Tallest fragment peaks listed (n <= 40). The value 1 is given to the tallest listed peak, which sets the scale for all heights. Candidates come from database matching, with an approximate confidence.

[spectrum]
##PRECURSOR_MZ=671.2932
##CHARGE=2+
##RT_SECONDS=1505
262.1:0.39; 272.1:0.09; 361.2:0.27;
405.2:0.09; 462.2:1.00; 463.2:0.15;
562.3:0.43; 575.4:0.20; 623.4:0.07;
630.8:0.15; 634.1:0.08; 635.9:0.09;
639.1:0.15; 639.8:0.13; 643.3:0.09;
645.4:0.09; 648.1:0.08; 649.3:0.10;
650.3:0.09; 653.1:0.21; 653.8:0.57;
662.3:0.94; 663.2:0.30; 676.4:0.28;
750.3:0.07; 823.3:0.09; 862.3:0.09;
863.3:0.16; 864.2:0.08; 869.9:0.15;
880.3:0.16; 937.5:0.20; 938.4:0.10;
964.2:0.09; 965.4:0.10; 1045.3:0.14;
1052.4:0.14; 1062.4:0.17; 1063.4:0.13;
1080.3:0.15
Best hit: not identified
Precursor neutral mass: 1340.572 Da

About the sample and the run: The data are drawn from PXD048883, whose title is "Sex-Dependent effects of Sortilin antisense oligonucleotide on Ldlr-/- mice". Taxon: Mus musculus. Conditions of this sample: material: aortic arch; genotype: Ldlr knockout; medium: high-fat diet; time: 15 weeks of treatment; treatment: control antisense oligonucleotide (ASO-CT). The proteins underwent trypsin digestion. Instrument = Orbitrap Fusion Lumos; fragmentation = CID. Expect fragment mass errors of up to 0.5 m/z.